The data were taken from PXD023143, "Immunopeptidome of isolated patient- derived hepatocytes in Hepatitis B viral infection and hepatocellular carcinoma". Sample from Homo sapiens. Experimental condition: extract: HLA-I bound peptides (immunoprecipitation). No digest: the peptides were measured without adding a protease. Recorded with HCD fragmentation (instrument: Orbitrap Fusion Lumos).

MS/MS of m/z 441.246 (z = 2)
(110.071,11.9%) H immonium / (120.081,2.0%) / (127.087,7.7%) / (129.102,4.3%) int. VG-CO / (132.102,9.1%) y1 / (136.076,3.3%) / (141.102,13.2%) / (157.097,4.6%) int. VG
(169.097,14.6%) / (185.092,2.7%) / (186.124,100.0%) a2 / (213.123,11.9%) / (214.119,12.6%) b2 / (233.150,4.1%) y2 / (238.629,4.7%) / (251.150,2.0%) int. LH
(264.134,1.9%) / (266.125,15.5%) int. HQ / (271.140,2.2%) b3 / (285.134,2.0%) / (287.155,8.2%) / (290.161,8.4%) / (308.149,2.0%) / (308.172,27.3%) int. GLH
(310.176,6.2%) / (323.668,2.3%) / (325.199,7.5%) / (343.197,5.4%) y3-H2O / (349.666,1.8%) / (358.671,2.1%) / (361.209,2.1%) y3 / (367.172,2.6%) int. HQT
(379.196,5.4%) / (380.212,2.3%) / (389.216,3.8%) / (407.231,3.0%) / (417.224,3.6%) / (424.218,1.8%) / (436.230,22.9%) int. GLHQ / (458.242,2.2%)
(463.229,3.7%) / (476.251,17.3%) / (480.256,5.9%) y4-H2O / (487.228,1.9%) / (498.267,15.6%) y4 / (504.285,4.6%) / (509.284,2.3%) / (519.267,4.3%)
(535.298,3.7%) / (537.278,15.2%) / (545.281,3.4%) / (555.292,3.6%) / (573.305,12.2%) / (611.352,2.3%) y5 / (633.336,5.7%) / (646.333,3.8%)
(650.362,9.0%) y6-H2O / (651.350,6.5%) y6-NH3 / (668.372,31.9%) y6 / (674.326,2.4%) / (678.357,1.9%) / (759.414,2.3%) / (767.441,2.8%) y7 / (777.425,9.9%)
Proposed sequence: NVGLHQTL
Confidence: 0.99
Theoretical neutral mass: 880.4767 Da; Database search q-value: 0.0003; Organism: Homo sapiens; Measured neutral mass: 880.477 Da